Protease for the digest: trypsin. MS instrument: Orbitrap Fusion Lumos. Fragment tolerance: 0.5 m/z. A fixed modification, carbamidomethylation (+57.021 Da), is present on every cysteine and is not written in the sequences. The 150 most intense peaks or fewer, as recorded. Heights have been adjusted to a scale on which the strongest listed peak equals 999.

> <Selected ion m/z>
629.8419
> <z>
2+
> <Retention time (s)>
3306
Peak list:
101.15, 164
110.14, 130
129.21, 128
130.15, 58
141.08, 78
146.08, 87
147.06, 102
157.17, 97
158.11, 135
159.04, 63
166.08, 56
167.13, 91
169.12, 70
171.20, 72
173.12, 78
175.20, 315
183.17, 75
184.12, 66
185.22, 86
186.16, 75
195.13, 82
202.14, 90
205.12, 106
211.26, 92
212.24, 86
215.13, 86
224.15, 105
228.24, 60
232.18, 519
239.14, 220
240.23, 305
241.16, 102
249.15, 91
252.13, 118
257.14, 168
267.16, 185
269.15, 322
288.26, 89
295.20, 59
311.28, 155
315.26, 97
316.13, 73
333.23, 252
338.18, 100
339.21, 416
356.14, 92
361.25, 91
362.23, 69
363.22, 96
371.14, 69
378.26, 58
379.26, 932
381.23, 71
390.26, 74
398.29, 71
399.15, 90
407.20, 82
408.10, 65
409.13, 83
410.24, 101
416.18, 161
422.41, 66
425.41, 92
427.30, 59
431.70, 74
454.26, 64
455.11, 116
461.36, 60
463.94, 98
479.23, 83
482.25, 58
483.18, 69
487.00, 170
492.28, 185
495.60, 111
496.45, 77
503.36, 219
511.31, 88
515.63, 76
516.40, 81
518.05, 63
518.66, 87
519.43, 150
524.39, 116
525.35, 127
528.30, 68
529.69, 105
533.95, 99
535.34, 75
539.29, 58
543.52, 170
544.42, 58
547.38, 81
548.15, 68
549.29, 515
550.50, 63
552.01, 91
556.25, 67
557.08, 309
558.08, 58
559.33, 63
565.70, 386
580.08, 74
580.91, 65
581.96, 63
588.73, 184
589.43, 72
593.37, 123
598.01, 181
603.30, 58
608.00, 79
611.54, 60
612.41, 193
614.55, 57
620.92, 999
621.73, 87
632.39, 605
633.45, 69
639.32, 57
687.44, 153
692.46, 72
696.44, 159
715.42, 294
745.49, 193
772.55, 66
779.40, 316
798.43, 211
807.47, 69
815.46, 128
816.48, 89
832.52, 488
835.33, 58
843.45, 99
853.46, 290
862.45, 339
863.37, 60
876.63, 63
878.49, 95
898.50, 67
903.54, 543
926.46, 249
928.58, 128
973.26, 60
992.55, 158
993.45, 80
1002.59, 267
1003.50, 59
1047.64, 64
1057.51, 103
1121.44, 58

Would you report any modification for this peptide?
None to report.

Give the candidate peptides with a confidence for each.
QQVASIESQLR - 99%

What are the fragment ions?
101.15 [a1] | 157.17 [y1-18] | 158.11 [y1-17] | 175.20 [y1] | 239.14 [b2-18] | 240.23 [b2-17] | 257.14 [b2] | 288.26 [y2] | 338.18 [b3-18] | 339.21 [b3-17] | 356.14 [b3] | 398.29 [y3-18] | 410.24 [b4-17] | 416.18 [y3] | 427.30 [b4] | 503.36 [y4] | 565.70 [y10(2+)] | 620.92 [precursor-18(2+)] | 632.39 [y5] | 633.45 [y5 M+1] | 745.49 [y6] | 815.46 [y7-17 or a8] | 832.52 [y7] | 843.45 [b8] | 903.54 [y8] | 1002.59 [y9] | 1003.50 [y9 M+1]

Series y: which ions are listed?
y1, y2, y3, y4, y5, y6, y7, y8, y9 and y10.

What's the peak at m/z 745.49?
At m/z 745.49 the ion is y6, which denotes the last 6 residues (IESQLR), charge 1+.